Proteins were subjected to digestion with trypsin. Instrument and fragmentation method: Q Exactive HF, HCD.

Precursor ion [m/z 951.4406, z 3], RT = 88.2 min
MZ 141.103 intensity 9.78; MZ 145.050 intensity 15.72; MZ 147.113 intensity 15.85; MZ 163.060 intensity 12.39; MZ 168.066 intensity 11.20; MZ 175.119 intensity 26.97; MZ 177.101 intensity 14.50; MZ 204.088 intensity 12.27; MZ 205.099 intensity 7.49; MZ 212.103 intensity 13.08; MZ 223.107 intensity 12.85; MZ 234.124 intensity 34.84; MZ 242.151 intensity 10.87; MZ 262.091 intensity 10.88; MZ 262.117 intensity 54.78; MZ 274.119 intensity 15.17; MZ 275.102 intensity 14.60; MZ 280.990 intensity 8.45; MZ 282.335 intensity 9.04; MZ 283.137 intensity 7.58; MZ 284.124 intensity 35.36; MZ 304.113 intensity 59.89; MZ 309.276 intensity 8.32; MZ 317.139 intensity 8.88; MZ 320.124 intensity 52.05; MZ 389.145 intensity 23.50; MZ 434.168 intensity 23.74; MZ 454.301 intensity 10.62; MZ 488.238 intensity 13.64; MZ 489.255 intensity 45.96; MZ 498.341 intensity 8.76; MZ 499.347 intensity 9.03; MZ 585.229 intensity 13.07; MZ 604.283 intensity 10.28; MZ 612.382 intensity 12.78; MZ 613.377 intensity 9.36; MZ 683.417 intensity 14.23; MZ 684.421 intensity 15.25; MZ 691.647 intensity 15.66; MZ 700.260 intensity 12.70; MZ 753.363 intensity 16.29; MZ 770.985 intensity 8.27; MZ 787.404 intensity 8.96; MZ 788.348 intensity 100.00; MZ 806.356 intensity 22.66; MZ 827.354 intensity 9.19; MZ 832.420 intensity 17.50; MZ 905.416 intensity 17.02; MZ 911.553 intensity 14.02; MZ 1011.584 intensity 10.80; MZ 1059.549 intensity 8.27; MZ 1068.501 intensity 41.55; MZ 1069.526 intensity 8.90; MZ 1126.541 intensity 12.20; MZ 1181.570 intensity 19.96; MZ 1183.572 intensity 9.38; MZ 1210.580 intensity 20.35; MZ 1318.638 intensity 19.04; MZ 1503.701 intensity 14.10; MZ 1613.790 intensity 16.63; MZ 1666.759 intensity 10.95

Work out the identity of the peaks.
175.119 (y1 +R) | 489.255 (y3 +WQ) | 604.283 (y4 +D) | 806.356 (y5 +W[+15.9949]) | 905.416 (y6 +V) | 1068.501 (y7 +Y) | 1181.570 (y8 +L) | 1318.638 (y9 +H) | 1503.701 (y11 +GQ) | 1666.759 (y12 +Y) | 320.124 (b3 +DGF) | 434.168 (b4 +N) | 788.348 (y5-H2O) | 585.229 (b6-NH3) | 700.260 (b7-NH3) | 827.354 (b16-H2O++) | 242.151 (int AGL) | 283.137 (int NPA) | 284.124 (int PAD)

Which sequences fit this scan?
  DGFNPADVEAGLYGQHLYVW[+15.9949]DWQR | 90%

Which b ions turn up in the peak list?
b3 and b4.